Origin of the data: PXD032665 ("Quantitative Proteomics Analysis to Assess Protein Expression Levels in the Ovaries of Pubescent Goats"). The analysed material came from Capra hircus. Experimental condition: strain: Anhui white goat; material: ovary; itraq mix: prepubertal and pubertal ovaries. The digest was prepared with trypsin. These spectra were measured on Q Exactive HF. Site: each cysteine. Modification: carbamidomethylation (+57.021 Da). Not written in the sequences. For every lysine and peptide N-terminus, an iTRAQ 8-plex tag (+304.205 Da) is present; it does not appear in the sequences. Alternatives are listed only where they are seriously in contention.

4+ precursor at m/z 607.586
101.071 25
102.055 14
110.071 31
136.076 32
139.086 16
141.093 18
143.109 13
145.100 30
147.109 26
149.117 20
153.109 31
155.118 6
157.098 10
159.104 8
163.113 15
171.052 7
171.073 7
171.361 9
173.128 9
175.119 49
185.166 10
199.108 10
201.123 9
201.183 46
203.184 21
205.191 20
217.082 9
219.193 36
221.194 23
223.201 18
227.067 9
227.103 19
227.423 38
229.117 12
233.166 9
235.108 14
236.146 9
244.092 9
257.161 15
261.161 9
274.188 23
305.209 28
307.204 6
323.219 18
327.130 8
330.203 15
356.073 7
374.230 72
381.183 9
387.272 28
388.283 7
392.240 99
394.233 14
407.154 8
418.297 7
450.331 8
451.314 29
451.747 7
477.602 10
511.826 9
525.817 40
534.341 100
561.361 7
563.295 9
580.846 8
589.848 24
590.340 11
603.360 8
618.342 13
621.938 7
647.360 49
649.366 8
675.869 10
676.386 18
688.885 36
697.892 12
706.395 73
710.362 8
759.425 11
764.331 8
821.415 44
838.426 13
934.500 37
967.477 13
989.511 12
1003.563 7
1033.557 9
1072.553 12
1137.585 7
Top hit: SPEKQDTVLDGN[Deamidated]FIVR
Estimated confidence: 0.99
Molecular formula: C93[13C]14H175N27[15N]2O34 | Calculated monoisotopic mass: 2426.3267 Da | Explained intensity: 41% | Bond coverage: 14 of 15 | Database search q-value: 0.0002 | Precursor neutral mass: 2426.315 Da | Residues whose order the peaks leave open: P2-E3
Assignments:
immonium Q: 101.071
immonium E: 102.055
y(1)+: 175.119
y(2)-NH3+: 257.161
y(2)+: 274.188
y(3)+: 387.272
b(1)+: 392.240
b(4)++: 525.817
y(4)+: 534.341
b(5)-H2O++: 580.846
b(5)++: 589.848
a(3)+: 590.340
b(3)+: 618.342
b(6)++: 647.360
y(5)+: 649.366
b(7)-H2O++: 688.885
b(7)++: 697.892
y(6)+: 706.395
y(7)+: 821.415
y(8)+: 934.500
y(9)+: 1033.557